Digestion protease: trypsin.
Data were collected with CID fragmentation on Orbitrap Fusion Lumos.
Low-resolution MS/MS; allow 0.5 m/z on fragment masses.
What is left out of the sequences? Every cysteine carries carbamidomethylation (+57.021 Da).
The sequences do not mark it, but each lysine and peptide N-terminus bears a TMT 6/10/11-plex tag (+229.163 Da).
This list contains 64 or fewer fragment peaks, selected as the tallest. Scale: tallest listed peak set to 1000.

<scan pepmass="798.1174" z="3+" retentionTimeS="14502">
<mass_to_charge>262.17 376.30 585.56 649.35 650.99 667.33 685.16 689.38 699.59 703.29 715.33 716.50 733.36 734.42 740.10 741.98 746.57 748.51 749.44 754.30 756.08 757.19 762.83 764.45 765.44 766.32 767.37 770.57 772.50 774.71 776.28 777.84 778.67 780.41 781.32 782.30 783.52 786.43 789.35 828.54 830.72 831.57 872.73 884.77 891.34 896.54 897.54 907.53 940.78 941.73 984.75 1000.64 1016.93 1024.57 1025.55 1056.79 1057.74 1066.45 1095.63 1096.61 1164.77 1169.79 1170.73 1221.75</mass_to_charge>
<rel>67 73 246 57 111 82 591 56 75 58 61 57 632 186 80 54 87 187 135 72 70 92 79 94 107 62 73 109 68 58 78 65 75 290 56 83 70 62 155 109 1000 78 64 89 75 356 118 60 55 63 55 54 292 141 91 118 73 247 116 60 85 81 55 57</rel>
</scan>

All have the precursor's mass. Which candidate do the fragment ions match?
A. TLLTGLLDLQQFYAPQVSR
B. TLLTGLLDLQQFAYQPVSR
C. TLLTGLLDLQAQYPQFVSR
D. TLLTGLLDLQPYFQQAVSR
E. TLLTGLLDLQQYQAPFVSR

C, TLLTGLLDLQAQYPQFVSR. Count the b and y ions that match: 7 for A, 8 for B, 10 for C, 7 for D and 7 for E.

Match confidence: near certain, 99%
Assignments:
262.17,y2
585.56,b9^2
685.16,b11^2
733.36,y6
734.42,y6 M+1
740.10,b12-18^2
828.54,b6
830.72,b13^2
896.54,y7
897.54,y7 M+1
941.73,b7
1016.93,b16^2
1024.57,y8
1025.55,y8 M+1
1056.79,b8
1057.74,b8 M+1
1066.45,b17^2
1095.63,y9
1096.61,y9 M+1
1169.79,b9
1170.73,b9 M+1